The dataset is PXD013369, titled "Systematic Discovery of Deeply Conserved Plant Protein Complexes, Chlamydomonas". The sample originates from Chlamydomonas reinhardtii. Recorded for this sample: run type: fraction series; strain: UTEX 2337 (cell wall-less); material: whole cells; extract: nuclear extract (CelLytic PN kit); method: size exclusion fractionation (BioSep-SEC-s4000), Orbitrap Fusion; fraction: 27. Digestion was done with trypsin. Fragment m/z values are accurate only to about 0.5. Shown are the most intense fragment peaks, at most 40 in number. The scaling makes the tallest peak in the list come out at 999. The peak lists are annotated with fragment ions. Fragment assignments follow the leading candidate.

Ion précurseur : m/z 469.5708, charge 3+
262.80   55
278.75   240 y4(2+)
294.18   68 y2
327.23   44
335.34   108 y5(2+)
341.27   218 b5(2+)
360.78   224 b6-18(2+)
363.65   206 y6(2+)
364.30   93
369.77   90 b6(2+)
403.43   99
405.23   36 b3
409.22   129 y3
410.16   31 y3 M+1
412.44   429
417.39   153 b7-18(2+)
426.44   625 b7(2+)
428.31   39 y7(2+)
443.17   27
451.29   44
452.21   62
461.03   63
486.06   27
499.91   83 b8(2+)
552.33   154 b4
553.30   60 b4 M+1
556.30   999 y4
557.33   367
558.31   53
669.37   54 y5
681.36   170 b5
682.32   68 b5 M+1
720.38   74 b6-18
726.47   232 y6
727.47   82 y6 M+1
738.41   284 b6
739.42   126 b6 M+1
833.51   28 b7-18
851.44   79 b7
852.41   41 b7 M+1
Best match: KEFFEGLFDFK
Probability correct: 99%
Competing matches: nothing close
Modifications: none
Monoisotopic mass: 1405.6918 Da
Precursor error: -0.9 ppm
Backbone bonds with an ion: 7 of 10